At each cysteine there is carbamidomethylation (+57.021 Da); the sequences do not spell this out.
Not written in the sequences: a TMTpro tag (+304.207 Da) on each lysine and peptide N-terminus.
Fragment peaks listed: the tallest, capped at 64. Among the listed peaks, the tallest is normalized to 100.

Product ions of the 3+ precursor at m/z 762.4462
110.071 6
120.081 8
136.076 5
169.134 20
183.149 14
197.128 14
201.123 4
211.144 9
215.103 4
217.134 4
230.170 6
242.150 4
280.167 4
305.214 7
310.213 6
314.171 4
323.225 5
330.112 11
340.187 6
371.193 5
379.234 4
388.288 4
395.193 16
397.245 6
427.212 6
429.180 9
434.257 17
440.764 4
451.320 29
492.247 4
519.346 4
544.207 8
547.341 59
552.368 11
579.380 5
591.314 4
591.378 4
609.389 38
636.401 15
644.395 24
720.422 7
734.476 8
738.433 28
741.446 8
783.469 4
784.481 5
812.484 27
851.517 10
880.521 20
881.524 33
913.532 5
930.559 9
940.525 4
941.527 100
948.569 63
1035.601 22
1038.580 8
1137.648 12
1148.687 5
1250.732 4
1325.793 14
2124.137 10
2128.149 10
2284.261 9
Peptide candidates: {"ELPPAEPVLSPLEGTK": "very strong"}
Mods: only the fixed ones
Calculated monoisotopic mass: 2284.3175 Da
Precursor mass error: -0.3 ppm
Bonds covered: 15 of 15
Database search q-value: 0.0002
From protein: Polymerase delta-interacting protein 3 (Poldip3, A6HT84)
Position in protein: 266-281
Stretches of unproven order: none
Explained peaks:
- 169.134: int. PV-CO
- 183.149: int. LP-CO
- 197.128: int. PV
- 201.123: int. LS
- 211.144: int. LP
- 305.214: cleaved tag
- 310.213: int. PVL
- 340.187: int. PLE
- 379.234: int. LPPA
- 395.193: int. PPAE
- 397.245: int. PVLS
- 434.257: b1
- 451.320: y1
- 492.247: int. PPAEP
- 519.346: a2
- 547.341: b2
- 552.368: y2
- 591.314: int. PPAEPV
- 591.378: y3-H2O
- 609.389: y3
- 644.395: b3
- 720.422: y4-H2O
- 738.433: y4
- 741.446: b4
- 812.484: b5
- 851.517: y5
- 913.532: a6
- 930.559: y6-H2O
- 941.527: b6
- 948.569: y6
- 1035.601: y7
- 1038.580: b7
- 1137.648: b8
- 1148.687: y8
- 1250.732: b9

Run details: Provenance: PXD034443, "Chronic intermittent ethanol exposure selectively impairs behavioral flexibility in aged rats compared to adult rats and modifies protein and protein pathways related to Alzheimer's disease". In terms of species, the sample is from Rattus norvegicus. Sample details: material: hippocampus; time: young adult (8 weeks old at start); tmt mix: ethanol gavage and water gavage rats; fraction: 22. Peptides were generated by digestion with trypsin. Measured on Q Exactive HF.